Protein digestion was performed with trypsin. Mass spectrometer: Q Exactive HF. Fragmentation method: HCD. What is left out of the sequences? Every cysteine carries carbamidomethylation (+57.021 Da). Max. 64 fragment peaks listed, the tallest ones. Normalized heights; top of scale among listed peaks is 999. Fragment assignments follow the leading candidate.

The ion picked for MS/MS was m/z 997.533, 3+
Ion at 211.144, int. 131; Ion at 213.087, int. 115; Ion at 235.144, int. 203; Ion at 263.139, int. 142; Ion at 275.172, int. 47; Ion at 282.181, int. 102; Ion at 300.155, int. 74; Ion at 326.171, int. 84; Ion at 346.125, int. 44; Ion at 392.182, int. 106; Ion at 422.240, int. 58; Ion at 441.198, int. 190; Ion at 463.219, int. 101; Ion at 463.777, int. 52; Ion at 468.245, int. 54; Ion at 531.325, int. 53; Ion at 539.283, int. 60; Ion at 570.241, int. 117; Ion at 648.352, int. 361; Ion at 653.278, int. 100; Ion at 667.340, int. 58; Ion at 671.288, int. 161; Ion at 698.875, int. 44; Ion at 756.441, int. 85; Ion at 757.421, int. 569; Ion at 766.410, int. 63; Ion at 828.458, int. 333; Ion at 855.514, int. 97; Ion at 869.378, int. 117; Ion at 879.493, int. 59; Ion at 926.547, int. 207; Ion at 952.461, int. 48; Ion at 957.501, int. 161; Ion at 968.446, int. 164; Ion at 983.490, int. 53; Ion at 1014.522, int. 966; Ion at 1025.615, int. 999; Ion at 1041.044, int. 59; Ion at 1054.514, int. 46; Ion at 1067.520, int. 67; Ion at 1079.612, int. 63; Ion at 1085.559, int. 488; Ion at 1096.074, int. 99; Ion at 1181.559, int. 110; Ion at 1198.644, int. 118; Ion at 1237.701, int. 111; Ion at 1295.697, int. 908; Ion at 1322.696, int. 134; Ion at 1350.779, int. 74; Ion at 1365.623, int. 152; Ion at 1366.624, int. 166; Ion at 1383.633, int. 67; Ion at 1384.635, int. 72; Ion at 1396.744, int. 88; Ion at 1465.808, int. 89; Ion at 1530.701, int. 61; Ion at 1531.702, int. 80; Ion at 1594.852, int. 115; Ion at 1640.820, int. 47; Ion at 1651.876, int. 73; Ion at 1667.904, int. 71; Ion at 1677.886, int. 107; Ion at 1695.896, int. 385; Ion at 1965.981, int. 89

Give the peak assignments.
1025.615 b9, 1014.522 y10, 1295.697 y13, 757.421 y7, 1085.559 y11, 1695.896 b15, 648.352 y13 2+, 828.458 y8, 926.547 b8, 441.198 int(PDID), 957.501 y9, 671.288 int(PDIDET), 211.144 int(IP), 1198.644 y12, 570.241 int(PDIDE), 1594.852 b14, 213.087 int(PD), 1237.701 b11, 1677.886 b15-H2O, 282.181 int(PLA), 855.514 b7, 1965.981 y19, 1465.808 b13, 1396.744 y14, 756.441 b6, 326.171 int(PDI), 300.155 int(EVA), 1350.779 b12, 1667.904 a15, 539.283 int(PLAGEA), 468.245 int(PLAGE), 983.490 y19 2+, 531.325 y5, 463.777 b8 2+, 1640.820 y16, 698.875 y14 2+, 346.125 int(DET)

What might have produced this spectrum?
LRIPFEVAVPDIDETPLAGEAPEATALR
ID confidence: 99%

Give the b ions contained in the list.
b6, b7, b8, b9, b11, b12, b13, b14 and b15.

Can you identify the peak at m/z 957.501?
That peak, m/z 957.501, is y9: the last 9 residues (EAPEATALR), charge 1+.

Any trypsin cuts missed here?
1, after R2.

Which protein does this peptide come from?
7-methyl-GTP pyrophosphatase (H16_A2573, Q0K8L5), residues 25 to 52.